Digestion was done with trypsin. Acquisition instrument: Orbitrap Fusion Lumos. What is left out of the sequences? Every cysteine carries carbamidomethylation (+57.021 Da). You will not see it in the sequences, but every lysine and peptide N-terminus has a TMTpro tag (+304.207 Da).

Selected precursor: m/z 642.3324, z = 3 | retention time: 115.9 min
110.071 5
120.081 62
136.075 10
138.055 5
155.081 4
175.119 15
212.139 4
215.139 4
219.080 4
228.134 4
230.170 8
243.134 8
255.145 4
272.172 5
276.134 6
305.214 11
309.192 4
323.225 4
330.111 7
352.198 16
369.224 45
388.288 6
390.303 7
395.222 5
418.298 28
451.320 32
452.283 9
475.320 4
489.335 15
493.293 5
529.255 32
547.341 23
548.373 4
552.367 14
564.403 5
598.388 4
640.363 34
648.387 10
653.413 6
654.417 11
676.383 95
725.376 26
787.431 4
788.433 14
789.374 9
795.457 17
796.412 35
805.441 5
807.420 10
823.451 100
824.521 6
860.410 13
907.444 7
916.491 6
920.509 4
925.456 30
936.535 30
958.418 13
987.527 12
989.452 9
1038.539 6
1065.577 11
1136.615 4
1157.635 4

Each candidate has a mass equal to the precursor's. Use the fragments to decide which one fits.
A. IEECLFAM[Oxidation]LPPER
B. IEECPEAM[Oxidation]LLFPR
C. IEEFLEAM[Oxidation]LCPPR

C, which is IEEFLEAM[Oxidation]LCPPR.

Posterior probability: 0.99
Fragment ions:
823.451 → b4
676.383 → b3
120.081 → imm(F)
369.224 → y3
796.412 → y7-64
529.255 → y4
936.535 → b5
925.456 → y8-64
418.298 → b1
725.376 → y6-64
547.341 → b2
795.457 → a4
352.198 → y3-17
175.119 → y1
860.410 → y7
1065.577 → b6
305.214 → whole tag
648.387 → a3
989.452 → y8
789.374 → y6
243.134 → internal-LE
390.303 → a1
1038.539 → y9-64
272.172 → y2
805.441 → b4-18
1136.615 → b7
219.080 → internal-AM[Oxidation]
255.145 → y2-17
215.139 → internal-LE-28